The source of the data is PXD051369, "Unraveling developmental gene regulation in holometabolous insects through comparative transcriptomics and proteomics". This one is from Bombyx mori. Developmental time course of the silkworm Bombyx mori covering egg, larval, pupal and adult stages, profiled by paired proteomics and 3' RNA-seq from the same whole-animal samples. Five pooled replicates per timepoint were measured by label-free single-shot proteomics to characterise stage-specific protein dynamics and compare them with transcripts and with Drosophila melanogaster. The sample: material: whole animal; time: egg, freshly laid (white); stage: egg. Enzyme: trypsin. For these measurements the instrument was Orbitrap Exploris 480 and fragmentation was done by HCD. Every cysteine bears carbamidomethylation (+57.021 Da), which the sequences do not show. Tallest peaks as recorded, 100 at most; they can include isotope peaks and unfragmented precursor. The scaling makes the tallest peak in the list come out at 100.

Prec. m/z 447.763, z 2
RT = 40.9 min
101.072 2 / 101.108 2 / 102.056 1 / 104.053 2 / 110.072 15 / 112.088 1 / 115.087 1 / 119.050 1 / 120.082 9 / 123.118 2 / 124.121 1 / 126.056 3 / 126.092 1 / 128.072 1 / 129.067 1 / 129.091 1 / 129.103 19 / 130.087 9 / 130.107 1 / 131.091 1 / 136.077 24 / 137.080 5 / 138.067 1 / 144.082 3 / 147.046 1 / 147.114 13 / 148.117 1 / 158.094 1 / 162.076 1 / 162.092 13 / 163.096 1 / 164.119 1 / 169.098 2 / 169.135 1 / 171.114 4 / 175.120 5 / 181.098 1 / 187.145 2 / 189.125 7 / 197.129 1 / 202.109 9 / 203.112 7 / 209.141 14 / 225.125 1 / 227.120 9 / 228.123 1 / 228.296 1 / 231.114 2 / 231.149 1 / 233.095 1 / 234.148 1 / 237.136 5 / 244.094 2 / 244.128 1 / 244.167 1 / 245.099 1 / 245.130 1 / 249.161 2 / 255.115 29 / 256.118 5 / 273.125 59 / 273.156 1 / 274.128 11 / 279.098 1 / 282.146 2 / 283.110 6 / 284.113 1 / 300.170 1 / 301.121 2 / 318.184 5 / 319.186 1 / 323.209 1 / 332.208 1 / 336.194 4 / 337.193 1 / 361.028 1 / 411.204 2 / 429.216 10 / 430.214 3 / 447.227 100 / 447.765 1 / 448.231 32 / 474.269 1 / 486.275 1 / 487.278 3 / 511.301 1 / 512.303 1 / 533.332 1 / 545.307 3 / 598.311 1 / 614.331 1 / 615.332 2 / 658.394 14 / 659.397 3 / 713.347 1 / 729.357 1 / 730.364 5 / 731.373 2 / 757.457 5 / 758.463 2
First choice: HVLAGLER, probability 98%
Elemental formula: C39H67N13O11
Explained intensity: 13%
Bond coverage: 5 of 7
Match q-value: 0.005
Neutral mass: 893.511 Da
What each peak is:
m/z 102.056: imm(E)
m/z 110.072: imm(H)
m/z 112.088: imm(R-NH3)
m/z 158.094: y1-NH3
m/z 175.120: y1
m/z 209.141: a2
m/z 237.136: b2
m/z 273.156: y5++
m/z 332.208: b3-H2O
m/z 447.765: p++
m/z 474.269: y4
m/z 545.307: y5
m/z 658.394: y6
m/z 659.397: y6 13C
m/z 757.457: y7
m/z 758.463: y7 13C